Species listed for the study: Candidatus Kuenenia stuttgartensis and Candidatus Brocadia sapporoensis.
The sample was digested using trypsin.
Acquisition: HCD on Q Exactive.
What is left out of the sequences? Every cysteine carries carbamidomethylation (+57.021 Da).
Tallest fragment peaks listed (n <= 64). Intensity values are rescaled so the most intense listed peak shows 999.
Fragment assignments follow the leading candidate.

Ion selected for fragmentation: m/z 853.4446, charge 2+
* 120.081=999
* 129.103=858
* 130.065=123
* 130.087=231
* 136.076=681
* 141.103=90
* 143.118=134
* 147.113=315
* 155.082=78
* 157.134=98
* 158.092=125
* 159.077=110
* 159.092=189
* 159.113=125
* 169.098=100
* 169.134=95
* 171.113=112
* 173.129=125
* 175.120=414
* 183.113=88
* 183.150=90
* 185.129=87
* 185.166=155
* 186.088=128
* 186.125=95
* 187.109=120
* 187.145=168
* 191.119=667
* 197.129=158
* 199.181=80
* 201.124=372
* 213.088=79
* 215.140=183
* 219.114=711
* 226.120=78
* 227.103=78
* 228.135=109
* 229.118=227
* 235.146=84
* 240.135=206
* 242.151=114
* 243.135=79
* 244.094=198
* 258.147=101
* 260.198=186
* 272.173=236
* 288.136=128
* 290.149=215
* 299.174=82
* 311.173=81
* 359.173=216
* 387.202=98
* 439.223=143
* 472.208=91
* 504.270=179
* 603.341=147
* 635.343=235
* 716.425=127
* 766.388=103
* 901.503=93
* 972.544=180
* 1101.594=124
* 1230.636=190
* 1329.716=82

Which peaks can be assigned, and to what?
147.113	y1
260.198	y2
504.270	y4
603.341	y5
716.425	y6
901.503	y8
972.544	y9
1101.594	y10
1230.636	y11
1329.716	y12
219.114	b2
290.149	b3
129.103	y1-H2O
130.087	y1-NH3
359.173	b4-H2O
191.119	a2
240.135	internal ASV-H2O
258.147	internal ASV
299.174	internal NAL
120.081	imm. F

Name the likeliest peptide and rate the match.
1. AFASVEEANALVN(deam)EIK: high, 95%

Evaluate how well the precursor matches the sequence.
Referenced to the computed m/z of 853.4358, the error is +10.3 ppm.

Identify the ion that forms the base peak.
Peak m/z 120.081 -> imm. F: the immonium ion of phenylalanine.